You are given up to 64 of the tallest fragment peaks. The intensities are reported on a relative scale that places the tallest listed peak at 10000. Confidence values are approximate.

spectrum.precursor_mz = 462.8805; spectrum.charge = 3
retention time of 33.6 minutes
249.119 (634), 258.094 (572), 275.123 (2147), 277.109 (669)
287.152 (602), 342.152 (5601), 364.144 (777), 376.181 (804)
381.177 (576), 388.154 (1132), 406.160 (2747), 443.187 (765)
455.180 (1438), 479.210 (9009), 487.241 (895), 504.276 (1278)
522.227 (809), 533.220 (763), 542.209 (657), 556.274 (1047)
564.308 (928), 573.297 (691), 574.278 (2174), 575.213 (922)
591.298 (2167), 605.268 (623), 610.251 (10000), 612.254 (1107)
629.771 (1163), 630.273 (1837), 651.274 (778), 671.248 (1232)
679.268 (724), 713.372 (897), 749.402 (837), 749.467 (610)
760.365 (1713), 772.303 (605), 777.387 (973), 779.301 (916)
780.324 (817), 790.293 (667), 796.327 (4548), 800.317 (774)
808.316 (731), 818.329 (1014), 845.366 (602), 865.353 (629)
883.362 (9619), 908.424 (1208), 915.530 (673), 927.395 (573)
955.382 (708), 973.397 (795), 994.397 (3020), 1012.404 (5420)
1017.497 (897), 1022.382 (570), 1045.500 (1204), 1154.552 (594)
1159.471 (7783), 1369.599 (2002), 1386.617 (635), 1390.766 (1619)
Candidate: KVFESWMHHW
Probability correct: 0.99
PTMs: none
Elemental formula: C67H87N17O14S
Calculated mass: 1385.6339 Da
Intensity explained: 68%
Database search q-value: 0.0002
Protein match: HLA class II histocompatibility antigen gamma chain (CD74, P04233)
Position in protein: 179-188
Taxon: Homo sapiens
Neutral mass: 1385.620 Da
Residues the ladder does not order: H9-W10
Assigned peaks:
249.119 (634) [unknown], 258.094 (572) [unknown], 275.123 (2147) [internal-HH], 277.109 (669) [unknown]
287.152 (602) [b5-H2O++], 342.152 (5601) [y2], 364.144 (777) [internal-FES], 376.181 (804) [internal-VFE]
381.177 (576) [unknown], 388.154 (1132) [unknown], 406.160 (2747) [internal-MHH], 443.187 (765) [unknown]
455.180 (1438) [internal-WMH], 479.210 (9009) [y3], 487.241 (895) [unknown], 504.276 (1278) [b4]
522.227 (809) [unknown], 533.220 (763) [unknown], 542.209 (657) [internal-SWMH], 556.274 (1047) [unknown]
564.308 (928) [unknown], 573.297 (691) [b5-H2O], 574.278 (2174) [b5-NH3], 575.213 (922) [unknown]
591.298 (2167) [unknown], 605.268 (623) [unknown], 610.251 (10000) [y4], 612.254 (1107) [unknown]
629.771 (1163) [y9++], 630.273 (1837) [unknown], 651.274 (778) [unknown], 671.248 (1232) [unknown]
679.268 (724) [unknown], 713.372 (897) [unknown], 749.402 (837) [a6], 749.467 (610) [unknown]
760.365 (1713) [b6-NH3], 772.303 (605) [unknown], 777.387 (973) [b6], 779.301 (916) [unknown]
780.324 (817) [unknown], 790.293 (667) [unknown], 796.327 (4548) [y5], 800.317 (774) [unknown]
808.316 (731) [unknown], 818.329 (1014) [unknown], 845.366 (602) [unknown], 865.353 (629) [y6-H2O]
883.362 (9619) [y6], 908.424 (1208) [b7], 915.530 (673) [unknown], 927.395 (573) [unknown]
955.382 (708) [unknown], 973.397 (795) [unknown], 994.397 (3020) [y7-H2O], 1012.404 (5420) [y7]
1017.497 (897) [unknown], 1022.382 (570) [unknown], 1045.500 (1204) [unknown], 1154.552 (594) [unknown]
1159.471 (7783) [y8], 1369.599 (2002) [unknown], 1386.617 (635) [prec], 1390.766 (1619) [unknown]

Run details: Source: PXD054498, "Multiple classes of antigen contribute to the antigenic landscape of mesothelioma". Species: Homo sapiens. Experimental condition: material: pleural effusion cells; clinical group: epithelioid malignant pleural mesothelioma; extract: HLA class I peptides (W6/32 immunoprecipitation). The spectra come from peptides that were not subjected to protease digestion. For these measurements the instrument was Bruker Daltonics timsTOF series.